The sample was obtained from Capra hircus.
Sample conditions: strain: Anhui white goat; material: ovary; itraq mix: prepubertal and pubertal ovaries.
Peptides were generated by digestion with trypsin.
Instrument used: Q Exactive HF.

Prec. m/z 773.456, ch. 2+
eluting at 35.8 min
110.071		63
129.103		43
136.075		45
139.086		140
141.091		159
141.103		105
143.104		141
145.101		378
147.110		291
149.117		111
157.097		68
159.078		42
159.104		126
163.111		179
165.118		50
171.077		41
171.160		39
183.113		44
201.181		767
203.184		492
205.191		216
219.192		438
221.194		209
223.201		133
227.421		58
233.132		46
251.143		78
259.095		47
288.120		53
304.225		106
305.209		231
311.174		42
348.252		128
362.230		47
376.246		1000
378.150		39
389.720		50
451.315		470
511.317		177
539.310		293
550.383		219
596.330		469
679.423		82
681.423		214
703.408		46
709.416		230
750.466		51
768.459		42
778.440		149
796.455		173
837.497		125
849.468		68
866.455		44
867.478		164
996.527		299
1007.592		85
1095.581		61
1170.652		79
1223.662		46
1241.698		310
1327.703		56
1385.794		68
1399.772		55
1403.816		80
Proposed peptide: (itraq8)-AYGLSAEVK(itraq8)
Match confidence: confident
Monoisotopic mass: 1544.9024 Da
Source protein: Calponin (CNN1, A0A8C2R1M4)
Organism: Capra hircus
Observed mass: 1544.897 Da
Peptide ends: one end was not made by the enzyme
Ions assigned: Y immonium at 136.075, internal SAE at 288.120, tag ion at 305.209, a1 at 348.252, b1 at 376.246, y1 at 451.315, a2 at 511.317, b2 at 539.310, y2 at 550.383, b3 at 596.330, y3 at 679.423, a4 at 681.423, b4 at 709.416, y4 at 750.466, b5-H2O at 778.440, b5 at 796.455, y5 at 837.497, b6-H2O at 849.468, b6 at 867.478, b7 at 996.527, y7 at 1007.592, b8 at 1095.581, y8 at 1170.652